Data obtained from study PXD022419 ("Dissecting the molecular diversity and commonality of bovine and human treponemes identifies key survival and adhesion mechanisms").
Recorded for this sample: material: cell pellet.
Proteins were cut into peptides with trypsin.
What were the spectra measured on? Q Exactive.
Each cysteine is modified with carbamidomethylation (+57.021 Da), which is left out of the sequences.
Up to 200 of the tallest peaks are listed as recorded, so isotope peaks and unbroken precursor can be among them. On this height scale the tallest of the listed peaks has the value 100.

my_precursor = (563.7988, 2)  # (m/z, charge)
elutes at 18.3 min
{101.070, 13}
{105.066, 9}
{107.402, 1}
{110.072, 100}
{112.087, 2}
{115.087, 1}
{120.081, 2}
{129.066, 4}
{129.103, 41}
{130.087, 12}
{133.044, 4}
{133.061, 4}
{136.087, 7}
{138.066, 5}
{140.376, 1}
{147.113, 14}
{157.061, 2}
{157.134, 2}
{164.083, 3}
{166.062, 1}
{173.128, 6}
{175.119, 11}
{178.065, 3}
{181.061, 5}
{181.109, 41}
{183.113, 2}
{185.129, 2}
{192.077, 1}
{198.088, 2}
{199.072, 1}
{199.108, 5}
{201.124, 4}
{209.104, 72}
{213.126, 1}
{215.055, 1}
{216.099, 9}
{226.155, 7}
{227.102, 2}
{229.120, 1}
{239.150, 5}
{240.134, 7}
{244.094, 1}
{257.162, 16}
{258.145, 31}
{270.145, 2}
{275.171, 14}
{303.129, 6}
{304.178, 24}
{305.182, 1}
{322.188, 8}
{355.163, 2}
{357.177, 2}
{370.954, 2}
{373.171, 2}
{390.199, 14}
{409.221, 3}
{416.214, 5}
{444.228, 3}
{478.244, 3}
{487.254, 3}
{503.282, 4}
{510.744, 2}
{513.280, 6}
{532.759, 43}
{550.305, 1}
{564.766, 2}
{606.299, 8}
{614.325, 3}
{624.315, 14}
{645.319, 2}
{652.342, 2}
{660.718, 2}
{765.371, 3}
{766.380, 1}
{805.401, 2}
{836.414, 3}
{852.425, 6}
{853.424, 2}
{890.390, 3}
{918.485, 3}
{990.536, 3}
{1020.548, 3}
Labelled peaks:
110.072: immonium H
129.103: y1-H2O
130.087: y1-NH3
147.113: y1
157.134: internal-AL-CO
173.128: internal-LS-CO
181.109: a2
183.113: internal-LS-H2O
185.129: internal-AL
198.088: internal-SQ-H2O
201.124: internal-LS
209.104: b2
216.099: internal-SQ
229.120: internal-ID
244.094: internal-DQ
257.162: y2-H2O
258.145: y2-NH3
275.171: y2
303.129: internal-SSQ
304.178: b3-H2O
305.182: b3-H2O M+1
322.188: b3
357.177: internal-QID
373.171: y3-NH3
390.199: y3
409.221: b4
416.214: internal-LSSQ
478.244: b5-H2O
503.282: y4
606.299: b6-H2O
614.325: y5-NH3
624.315: b6
805.401: y7
852.425: b8
853.424: b8 M+1
918.485: y8
Proposed peptide: HALSSQIDQK
Probability: 0.99
Alternatives: n/a
Modifications: none | Molecular formula: C47H79N15O17 | Precursor mass error: +4.6 ppm | Bond coverage: 7 of 9 | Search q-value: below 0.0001 | Protein: Coenzyme F420:L-glutamate ligase-like domain-containing protein (HMPREF9195_01228, A0AA87TF00) | Neutral mass: 1125.583 Da | Order taken from the database: H1-A2, S5-Q6